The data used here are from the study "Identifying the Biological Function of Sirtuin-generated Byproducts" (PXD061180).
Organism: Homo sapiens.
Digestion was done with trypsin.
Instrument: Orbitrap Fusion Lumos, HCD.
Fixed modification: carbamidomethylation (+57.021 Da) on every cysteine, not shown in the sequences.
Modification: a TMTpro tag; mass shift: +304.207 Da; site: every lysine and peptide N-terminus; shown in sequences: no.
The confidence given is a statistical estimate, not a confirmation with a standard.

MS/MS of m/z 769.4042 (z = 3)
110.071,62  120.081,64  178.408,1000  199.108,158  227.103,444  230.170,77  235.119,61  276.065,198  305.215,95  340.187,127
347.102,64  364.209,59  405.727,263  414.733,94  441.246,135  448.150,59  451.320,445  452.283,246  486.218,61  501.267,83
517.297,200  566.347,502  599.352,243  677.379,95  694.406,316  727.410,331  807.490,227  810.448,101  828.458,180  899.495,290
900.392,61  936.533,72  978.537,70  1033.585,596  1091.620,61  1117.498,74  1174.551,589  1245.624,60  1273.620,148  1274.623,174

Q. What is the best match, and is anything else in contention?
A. FFQTACDVPELQDK (very high, 99%)

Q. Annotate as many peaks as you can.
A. 120.08 [immonium F], 199.11 [internal PE-CO], 227.10 [internal PE], 276.07 [internal CD], 305.22 [cleaved tag], 340.19 [internal PEL], 347.10 [internal ACD], 448.15 [internal TACD], 451.32 [y1], 452.28 [b1], 486.22 [internal ELQD], 517.30 [y6²⁺], 566.35 [y2], 599.35 [b2], 677.38 [y3-NH3], 694.41 [y3], 727.41 [b3], 807.49 [y4], 810.45 [b4-H2O], 828.46 [b4], 899.50 [b5], 936.53 [y5], 1033.59 [y6], 1174.55 [b7], 1245.62 [a8], 1273.62 [b8], 1274.62 [b8 13C]

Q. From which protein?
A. Ras GTPase-activating-like protein IQGAP1 (IQGAP1, P46940), residues 1265 to 1278.

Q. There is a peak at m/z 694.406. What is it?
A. The peak at m/z 694.406 is y3: the last 3 residues (QDK), charge 1+.